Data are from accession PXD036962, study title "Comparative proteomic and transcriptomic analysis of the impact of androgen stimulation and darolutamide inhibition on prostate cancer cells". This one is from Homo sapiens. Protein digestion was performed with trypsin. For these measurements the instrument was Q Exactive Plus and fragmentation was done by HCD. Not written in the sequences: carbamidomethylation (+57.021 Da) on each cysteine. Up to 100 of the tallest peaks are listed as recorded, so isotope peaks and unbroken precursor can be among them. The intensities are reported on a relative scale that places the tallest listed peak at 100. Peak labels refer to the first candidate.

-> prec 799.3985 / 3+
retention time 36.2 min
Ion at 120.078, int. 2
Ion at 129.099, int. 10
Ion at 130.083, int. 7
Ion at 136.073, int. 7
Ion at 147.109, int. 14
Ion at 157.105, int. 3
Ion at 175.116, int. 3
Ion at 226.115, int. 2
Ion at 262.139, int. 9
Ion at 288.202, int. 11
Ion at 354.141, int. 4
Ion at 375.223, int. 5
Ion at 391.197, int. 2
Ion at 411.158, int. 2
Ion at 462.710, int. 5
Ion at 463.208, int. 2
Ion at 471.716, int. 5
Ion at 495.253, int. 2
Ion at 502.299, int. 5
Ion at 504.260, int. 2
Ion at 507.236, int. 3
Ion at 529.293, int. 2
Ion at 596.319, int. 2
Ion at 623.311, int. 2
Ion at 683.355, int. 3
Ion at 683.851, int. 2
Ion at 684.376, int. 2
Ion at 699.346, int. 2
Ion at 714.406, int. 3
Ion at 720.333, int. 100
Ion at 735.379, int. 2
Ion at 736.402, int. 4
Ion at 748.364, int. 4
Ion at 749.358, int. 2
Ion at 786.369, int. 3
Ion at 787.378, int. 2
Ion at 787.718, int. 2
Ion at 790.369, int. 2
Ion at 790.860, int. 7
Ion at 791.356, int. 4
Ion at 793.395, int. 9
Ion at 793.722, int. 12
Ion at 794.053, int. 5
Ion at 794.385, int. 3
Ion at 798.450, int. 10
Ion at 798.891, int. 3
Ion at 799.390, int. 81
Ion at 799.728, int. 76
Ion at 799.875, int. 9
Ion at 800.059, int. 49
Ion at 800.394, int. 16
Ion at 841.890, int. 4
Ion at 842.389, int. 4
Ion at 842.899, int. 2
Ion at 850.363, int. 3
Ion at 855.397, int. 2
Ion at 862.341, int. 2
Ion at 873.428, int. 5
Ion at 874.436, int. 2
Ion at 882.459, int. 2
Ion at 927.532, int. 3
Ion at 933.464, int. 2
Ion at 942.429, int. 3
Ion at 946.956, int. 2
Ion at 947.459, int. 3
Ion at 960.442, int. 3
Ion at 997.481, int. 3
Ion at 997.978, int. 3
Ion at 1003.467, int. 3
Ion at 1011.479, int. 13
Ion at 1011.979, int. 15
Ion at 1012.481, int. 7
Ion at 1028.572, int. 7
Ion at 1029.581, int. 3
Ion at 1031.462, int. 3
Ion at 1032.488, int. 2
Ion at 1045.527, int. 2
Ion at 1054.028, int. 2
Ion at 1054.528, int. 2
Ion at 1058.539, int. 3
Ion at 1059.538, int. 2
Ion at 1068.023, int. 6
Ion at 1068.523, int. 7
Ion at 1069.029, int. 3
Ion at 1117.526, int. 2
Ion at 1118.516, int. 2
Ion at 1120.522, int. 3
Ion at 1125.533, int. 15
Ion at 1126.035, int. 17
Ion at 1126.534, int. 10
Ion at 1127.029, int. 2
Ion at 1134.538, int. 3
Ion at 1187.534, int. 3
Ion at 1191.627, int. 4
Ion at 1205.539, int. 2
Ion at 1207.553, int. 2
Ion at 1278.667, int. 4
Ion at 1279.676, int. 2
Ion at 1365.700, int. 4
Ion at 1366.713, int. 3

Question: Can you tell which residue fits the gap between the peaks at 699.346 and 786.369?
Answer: The gap amounts to 87.023; the matching residue is serine (S) at residue mass 87.032.

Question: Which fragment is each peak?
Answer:
  262.139 y2 +DK
  375.223 y3 +L
  504.260 y4 +E
  714.406 y6 +PI
  927.532 y8 +GR
  1028.572 y9 +T
  1191.627 y10 +Y
  596.319 y10 2+
  1278.667 y11 +S
  1365.700 y12 +S
  683.355 y12 2+
  1120.522 y22 2+
  699.346 b7
  786.369 b8 +S
  960.442 b10 +SS
  1031.462 b11 +A
  1118.516 b12 +S
  1205.539 b13 +S
  841.890 b17 2+
  946.956 b19 2+ +PI
  1011.479 b20 2+ +E
  1068.023 b21 2+ +L
  1125.533 b22 2+ +D
  855.397 b9-H2O
  942.429 b10-H2O
  471.716 b10-H2O 2+
  507.236 b11-H2O 2+
  1187.534 b13-H2O
  793.395 precursor-H2O 3+
  799.390 precursor 3+
  136.073 immonium Y
  683.851 y12 2+ isotope
  787.378 b8 isotope
  793.722 precursor-H2O 3+ isotope
  794.053 precursor-H2O 3+ 2nd isotope
  794.385 precursor-H2O 3+ 3rd isotope
  799.728 precursor 3+ isotope
  800.059 precursor 3+ 2nd isotope
  800.394 precursor 3+ 3rd isotope
  842.389 b17 2+ isotope
  947.459 b19 2+ isotope
  1011.979 b20 2+ isotope
  1012.481 b20 2+ 2nd isotope
  1029.581 y9 isotope
  1068.523 b21 2+ isotope
  1069.029 b21 2+ 2nd isotope
  1126.035 b22 2+ isotope
  1126.534 b22 2+ 2nd isotope
  1127.029 b22 2+ 3rd isotope
  1279.676 y11 isotope
  1366.713 y12 isotope

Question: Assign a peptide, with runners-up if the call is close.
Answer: RPPSSSSSSSASSYTGRPIELDK - 99%

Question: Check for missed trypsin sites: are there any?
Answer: Missed sites: 0.

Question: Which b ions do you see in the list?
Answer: b7, b8, b10, b11, b12, b13, b17, b19, b20, b21 and b22.